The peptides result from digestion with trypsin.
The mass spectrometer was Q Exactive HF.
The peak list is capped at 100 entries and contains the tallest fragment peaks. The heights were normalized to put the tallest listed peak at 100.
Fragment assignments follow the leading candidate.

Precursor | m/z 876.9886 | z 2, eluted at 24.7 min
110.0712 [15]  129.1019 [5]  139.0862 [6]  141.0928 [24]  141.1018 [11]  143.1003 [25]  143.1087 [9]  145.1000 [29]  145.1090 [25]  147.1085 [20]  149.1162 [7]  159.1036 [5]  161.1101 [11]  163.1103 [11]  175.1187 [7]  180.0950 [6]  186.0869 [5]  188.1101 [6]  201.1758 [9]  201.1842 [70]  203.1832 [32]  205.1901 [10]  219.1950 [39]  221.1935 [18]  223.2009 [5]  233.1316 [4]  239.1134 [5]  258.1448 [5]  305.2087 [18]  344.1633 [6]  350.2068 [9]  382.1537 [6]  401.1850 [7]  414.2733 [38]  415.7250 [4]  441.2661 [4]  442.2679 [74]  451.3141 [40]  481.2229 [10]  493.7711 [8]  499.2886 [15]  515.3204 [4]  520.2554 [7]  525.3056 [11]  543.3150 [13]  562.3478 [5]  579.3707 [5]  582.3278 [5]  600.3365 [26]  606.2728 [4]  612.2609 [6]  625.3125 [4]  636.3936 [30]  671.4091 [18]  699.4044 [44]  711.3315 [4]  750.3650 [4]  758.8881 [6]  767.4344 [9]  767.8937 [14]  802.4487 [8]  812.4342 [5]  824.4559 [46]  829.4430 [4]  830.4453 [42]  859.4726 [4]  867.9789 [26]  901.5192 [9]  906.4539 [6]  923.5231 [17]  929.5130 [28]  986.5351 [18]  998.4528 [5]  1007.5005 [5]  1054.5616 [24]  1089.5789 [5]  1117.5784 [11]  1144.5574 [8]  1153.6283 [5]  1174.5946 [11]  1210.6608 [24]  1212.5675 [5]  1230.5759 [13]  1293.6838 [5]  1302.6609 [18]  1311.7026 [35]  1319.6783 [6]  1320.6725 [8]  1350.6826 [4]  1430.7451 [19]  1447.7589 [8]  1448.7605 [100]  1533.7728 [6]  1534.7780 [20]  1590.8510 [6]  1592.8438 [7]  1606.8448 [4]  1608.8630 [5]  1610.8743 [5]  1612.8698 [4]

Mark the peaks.
y(1) +K[iTRAQ8plex] at 451.3141; y(2) +Q at 579.3707; y(3) +G at 636.3936; y(4) +M at 767.4344; y(5) +G at 824.4559; y(6) +V at 923.5231; y(7) +M at 1054.5616; y(8) +V at 1153.6283; y(9) +G at 1210.6608; y(10) +T at 1311.7026; b(1) +[iTRAQ8plex]-H at 442.2679; b(2) +T at 543.3150; b(3) +G at 600.3365; b(4) +V at 699.4044; b(5) +M at 830.4453; b(5)^2 at 415.7250; b(6) +V at 929.5130; b(7) +G at 986.5351; b(7)^2 at 493.7711; b(8) +M at 1117.5784; b(9) +G at 1174.5946; b(10) +Q at 1302.6609; y(2)-17 at 562.3478; y(10)-18 at 1293.6838; b(2)-18 at 525.3056; b(3)-18 at 582.3278; b(5)-18 at 812.4342; a(1) at 414.2733; a(2) at 515.3204; a(4) at 671.4091; a(5) at 802.4487; a(6) at 901.5192; a(8) at 1089.5789; prec-18^2 at 867.9789; GQ internal at 186.0869; TGV internal at 258.1448; immonium H at 110.0712; tag ion at 305.2087

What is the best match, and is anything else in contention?
[iTRAQ8plex]-HTGVMVGMGQK[iTRAQ8plex], confident

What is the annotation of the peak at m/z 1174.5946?
Ion b(9) is the peak at m/z 1174.5946: the first 9 residues (HTGVMVGMG), charge 1+.